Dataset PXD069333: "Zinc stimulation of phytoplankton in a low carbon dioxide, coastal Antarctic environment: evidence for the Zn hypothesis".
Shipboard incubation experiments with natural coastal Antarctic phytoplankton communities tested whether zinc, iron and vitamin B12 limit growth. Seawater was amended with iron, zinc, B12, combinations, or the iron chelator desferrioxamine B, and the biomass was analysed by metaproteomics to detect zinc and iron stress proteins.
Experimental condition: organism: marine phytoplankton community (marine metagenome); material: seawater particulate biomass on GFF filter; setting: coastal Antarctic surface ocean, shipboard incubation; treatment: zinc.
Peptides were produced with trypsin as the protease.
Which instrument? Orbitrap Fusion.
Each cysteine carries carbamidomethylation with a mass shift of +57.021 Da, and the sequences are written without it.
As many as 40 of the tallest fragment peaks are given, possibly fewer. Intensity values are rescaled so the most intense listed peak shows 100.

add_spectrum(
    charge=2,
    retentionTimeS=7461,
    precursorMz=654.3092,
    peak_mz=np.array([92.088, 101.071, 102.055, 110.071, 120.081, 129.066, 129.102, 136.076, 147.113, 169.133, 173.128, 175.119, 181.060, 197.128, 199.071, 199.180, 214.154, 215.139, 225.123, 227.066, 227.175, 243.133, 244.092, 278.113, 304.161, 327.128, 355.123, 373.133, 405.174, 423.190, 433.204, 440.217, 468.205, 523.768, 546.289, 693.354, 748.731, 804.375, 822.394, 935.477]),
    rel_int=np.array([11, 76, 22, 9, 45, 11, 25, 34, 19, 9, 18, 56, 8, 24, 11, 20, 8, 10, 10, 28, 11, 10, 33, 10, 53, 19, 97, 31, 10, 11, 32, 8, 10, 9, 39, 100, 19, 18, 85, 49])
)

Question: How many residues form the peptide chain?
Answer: The peptide has 10 residues.

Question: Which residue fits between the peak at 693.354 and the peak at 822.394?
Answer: For a gap of 129.040, the match is glutamate (E), with residue mass 129.043.

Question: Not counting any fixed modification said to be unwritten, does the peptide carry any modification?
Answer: No, none to report.

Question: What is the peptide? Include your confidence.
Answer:
  EDQLEFLEER [very high]

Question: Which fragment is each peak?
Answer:
175.12: y1+
304.16: y2+
433.20: y3+
546.29: y4+
693.35: y5+
822.39: y6+
935.48: y7+
373.13: b3+
804.38: y6-H2O+
523.77: y8-NH3++
227.07: b2-H2O+
355.12: b3-H2O+
468.21: b4-H2O+
102.06: a1+
215.14: int(LE-CO)
225.12: int(LE-H2O)
243.13: int(LE)
244.09: int(DQ)
101.07: immonium Q
120.08: immonium F

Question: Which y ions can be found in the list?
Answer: y1, y2, y3, y4, y5, y6 and y7.

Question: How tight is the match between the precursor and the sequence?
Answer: The calculated m/z equals 654.3093; accordingly, the error equals -0.2 ppm.

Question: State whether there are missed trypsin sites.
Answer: No missed cleavages.

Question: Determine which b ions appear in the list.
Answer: b3.